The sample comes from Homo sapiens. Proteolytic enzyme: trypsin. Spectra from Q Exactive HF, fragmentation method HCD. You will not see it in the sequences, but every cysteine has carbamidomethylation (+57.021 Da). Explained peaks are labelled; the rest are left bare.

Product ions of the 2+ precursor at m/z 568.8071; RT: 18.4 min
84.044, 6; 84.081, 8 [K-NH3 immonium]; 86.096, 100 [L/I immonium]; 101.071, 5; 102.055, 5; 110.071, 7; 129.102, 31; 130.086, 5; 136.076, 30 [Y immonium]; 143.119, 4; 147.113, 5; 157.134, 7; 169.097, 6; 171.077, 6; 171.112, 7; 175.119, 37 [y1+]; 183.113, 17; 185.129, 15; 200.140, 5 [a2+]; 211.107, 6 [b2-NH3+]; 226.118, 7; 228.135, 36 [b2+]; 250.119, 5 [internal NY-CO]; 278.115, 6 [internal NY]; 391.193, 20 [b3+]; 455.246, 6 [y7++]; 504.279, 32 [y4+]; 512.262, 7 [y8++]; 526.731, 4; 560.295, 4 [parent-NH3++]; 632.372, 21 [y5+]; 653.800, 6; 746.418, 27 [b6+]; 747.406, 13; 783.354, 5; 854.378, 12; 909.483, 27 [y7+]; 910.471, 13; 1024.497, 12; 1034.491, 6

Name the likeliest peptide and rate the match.
* LNYNKLTDR (0.99)

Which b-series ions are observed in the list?
b2, b3 and b6.

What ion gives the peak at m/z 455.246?
m/z 455.246 is due to y7++, that is, the last 7 residues (YNKLTDR), charge 2+.